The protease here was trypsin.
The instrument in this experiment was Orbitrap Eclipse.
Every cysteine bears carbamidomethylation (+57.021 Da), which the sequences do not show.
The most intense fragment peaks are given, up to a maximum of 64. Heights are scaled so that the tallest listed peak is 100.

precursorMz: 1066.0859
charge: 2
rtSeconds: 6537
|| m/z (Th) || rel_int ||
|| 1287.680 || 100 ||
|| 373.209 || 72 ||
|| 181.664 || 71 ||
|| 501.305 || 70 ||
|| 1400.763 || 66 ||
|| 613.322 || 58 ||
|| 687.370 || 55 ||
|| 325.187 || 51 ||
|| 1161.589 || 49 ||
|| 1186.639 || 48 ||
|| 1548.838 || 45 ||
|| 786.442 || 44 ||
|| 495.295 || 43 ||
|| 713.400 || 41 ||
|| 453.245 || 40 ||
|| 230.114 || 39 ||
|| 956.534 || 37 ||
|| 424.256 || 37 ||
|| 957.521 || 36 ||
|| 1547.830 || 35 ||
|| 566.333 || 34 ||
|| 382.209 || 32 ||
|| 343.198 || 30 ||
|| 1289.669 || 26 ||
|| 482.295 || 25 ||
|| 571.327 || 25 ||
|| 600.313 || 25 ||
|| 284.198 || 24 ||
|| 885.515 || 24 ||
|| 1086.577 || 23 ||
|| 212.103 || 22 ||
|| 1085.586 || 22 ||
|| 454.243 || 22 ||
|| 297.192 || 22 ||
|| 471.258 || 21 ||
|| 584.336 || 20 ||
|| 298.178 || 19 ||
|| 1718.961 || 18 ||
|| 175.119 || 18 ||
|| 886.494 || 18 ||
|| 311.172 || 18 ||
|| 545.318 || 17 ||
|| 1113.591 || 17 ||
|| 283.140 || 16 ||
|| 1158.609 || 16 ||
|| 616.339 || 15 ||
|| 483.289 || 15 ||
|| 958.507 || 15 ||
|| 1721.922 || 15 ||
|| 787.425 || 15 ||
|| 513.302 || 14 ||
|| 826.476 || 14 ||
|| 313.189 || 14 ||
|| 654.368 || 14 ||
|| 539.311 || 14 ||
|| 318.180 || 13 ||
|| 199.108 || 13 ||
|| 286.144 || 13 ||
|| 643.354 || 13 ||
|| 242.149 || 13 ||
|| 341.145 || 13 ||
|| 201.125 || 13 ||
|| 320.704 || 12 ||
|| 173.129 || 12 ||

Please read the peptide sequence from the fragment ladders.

With m/z 1066.0859 and charge 2+, the precursor has a neutral mass of 2130.157 Da.

y series (read from the C-terminus; start 19.018, water plus a proton):
y 373.209: +354.191 = a gap of unknown composition
y 501.305: +128.096 = K
y 616.339: +115.034 = D
y 687.370: +71.031 = A
y 786.442: +99.072 = V
y 885.515: +99.073 = V
y 956.534: +71.019 = A
y 1085.586: +129.052 = E
y 1186.639: +101.053 = T
y 1287.680: +101.041 = T
y 1400.763: +113.083 = L/I
y 1547.830: +147.067 = F
Between the last y ion and the whole peptide (MH+): 583.33 = a gap of unknown composition

b ions read from the N-terminal end; the starting point is a proton (1.007):
b 230.114: +229.107 = a gap that could be Q + T
b 343.198: +113.084 = L/I
b 471.258: +128.060 = a gap that could be Q, or A + G
b 584.336: +113.078 = L/I

These steps get as far as {229.107}L{128.060}LFLTTEAVVADK{354.191}, leaving the gaps open. I and L are not distinguished.

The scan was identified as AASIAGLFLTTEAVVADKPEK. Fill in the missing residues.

AAS accounts for the 229.107 gap (calc. 229.106).
AG accounts for the 128.060 gap (calc. 128.059).
PEK accounts for the 354.191 gap (calc. 354.190).
Total: 2130.157 Da calculated, 2130.157 Da from the precursor.

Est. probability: 0.99
Peak identities:
- internal-SI-CO, 173.129
- internal-SI, 201.125
- b3-H2O, 212.103
- b3, 230.114
- internal-IAG, 242.149
- internal-GLF, 318.180
- b4-H2O, 325.187
- b4, 343.198
- y3, 373.209
- b6-H2O, 453.245
- b6, 471.258
- y4-H2O, 483.289
- y4, 501.305
- b7-H2O, 566.333
- b7, 584.336
- y5, 616.339
- y6, 687.370
- b8-H2O, 713.400
- y7, 786.442
- b9-H2O, 826.476
- y8, 885.515
- y9, 956.534
- y10, 1085.586
- y11, 1186.639
- y12, 1287.680
- y13, 1400.763
- y14, 1547.830
- y14 M+1, 1548.838